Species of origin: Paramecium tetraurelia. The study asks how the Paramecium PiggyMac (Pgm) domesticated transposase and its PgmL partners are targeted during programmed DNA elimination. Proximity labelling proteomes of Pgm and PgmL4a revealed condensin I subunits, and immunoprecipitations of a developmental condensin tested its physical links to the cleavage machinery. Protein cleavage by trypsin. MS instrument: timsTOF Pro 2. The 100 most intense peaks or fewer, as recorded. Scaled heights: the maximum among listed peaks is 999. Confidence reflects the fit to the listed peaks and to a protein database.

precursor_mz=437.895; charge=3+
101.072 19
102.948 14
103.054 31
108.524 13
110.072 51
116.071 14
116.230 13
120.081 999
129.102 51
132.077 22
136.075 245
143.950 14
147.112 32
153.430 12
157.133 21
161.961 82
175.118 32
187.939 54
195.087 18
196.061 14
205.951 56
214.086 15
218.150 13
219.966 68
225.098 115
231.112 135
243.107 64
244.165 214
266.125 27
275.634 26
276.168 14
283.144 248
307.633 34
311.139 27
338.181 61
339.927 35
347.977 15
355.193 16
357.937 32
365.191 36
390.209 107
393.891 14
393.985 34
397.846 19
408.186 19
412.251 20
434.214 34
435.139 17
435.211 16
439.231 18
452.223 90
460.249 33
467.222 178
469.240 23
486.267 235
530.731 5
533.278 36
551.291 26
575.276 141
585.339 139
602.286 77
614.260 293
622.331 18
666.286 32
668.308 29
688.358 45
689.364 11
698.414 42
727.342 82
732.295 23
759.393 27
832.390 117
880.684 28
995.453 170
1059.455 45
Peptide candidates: {"SHIEM(ox)LVNQPK": 0.99}
Share of listed intensity explained: 31%
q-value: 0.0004
Protein's organism: Paramecium tetraurelia
Order taken from the database: S1-H2, N8-Q9
Interpreted peaks: imm. Q (101.072), imm. H (110.072), y1-H2O (129.102), y1 (147.112), b2 (225.098), y2 (244.165), b5^2 (307.633), b3 (338.181), y3-NH3 (355.193), a4 (439.231), b4 (467.222), y4-NH3 (469.240), y4 (486.267), y5 (585.339), b5 (614.260), y6 (698.414), b6 (727.342)
Probably co-isolated: HGAVSVALDANGAK, charge 3, m/z 437.23; its peaks: b2 (195.087), y2 (218.150), b3 (266.125), b4 (365.191), b5 (452.223), y5 (460.249), b6 (551.291), y6 (575.276), b7 (622.331), y7 (688.358), y8 (759.393)